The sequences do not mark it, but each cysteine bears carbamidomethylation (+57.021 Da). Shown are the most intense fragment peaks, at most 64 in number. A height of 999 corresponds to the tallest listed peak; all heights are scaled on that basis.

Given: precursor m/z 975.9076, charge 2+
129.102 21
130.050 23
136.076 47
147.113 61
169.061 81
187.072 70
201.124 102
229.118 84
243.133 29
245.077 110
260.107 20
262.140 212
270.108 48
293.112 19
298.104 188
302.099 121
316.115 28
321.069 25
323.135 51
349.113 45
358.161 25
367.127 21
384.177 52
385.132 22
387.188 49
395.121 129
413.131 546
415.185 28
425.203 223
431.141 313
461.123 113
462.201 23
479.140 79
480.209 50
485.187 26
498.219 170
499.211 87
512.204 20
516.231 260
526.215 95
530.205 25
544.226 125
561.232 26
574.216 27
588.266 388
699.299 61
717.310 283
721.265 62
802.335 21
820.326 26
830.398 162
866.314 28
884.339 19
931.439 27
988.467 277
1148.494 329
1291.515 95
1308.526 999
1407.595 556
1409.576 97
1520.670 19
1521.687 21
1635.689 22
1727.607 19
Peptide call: EGEDIVCCGTLEYYDK, 99%
Error: -0.8 ppm
Share of listed intensity explained: 81%
Bonds covered: 14 of 15
Order not fixed by the main ion series: E1-G2
Identified fragments: 129.102 = y1-H2O, 136.076 = Y immonium, 147.113 = y1, 169.061 = b2-H2O, 187.072 = b2, 201.124 = int(DI-CO), 229.118 = int(DI), 243.133 = int(LE), 245.077 = int(ED), 260.107 = int(VC), 262.140 = y2, 293.112 = int(EY), 298.104 = b3-H2O, 302.099 = int(GED), 316.115 = b3, 321.069 = int(CC), 358.161 = int(EDI), 413.131 = b4-H2O, 415.185 = int(GEDI), 425.203 = y3, 431.141 = b4, 479.140 = int(CCGT), 516.231 = a5, 526.215 = b5-H2O, 544.226 = b5, 588.266 = y4, 699.299 = y5-H2O, 717.310 = y5, 830.398 = y6, 931.439 = y7, 988.467 = y8, 1148.494 = y9, 1308.526 = y10, 1407.595 = y11, 1520.670 = y12

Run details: The study covers Spodoptera frugiperda and Trichoplusia ni. Experimental condition: strain: High Five; material: cells; extract: tryptic peptides, high pH reversed-phase prefractionated; method: MaxQuant Andromeda peak list, HCD FTMS. The proteins underwent trypsin digestion. Where isotope peaks gave a fragment's charge, it was converted to its singly charged m/z.